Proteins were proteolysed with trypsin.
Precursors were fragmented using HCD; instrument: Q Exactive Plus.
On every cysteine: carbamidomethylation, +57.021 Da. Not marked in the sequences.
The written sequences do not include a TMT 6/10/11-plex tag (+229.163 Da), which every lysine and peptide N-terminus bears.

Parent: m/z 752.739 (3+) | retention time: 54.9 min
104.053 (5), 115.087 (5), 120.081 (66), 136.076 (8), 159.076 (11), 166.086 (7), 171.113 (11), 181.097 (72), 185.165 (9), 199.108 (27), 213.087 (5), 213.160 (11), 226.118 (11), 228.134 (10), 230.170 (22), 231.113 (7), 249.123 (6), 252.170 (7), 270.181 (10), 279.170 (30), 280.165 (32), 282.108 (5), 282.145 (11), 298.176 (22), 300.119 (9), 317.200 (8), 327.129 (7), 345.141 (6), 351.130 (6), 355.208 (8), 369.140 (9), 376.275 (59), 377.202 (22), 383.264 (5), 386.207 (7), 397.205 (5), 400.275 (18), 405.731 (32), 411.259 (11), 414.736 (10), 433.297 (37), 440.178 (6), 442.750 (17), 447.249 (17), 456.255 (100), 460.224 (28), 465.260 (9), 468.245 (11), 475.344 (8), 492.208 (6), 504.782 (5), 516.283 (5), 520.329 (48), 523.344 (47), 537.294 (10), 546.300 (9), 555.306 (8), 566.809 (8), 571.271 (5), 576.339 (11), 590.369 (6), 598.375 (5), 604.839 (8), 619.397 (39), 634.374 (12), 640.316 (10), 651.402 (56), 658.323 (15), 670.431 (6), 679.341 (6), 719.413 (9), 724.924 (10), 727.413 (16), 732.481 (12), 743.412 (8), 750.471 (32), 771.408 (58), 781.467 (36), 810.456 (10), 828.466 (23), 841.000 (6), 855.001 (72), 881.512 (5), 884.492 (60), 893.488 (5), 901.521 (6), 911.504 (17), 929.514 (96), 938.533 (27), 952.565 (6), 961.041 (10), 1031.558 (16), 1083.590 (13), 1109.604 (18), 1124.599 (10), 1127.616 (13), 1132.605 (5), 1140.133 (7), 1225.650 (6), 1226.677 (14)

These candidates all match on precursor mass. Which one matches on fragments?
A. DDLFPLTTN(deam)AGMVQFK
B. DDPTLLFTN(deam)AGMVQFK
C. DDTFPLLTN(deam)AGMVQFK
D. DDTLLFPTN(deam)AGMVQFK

The answer is B, DDPTLLFTN(deam)AGMVQFK. Totals of matched b and y ions: 11 for A, 14 for B, 11 for C and 11 for D.

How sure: very strong, 98%
Matched peaks:
F immonium 120.08
b6 884.49
y1 376.28
b5 771.41
y3 651.40
y2 523.34
y4 750.47
b2 460.22
y6 938.53
whole tag 230.17
b7 1031.56
b4 658.32
y3-NH3 634.37
b4-H2O 640.32
y8 1124.60
a5 743.41
a1 317.20
int. TN(deam)AG 345.14
y9 1225.65
M immonium 104.05
b8 1132.61
y5 881.51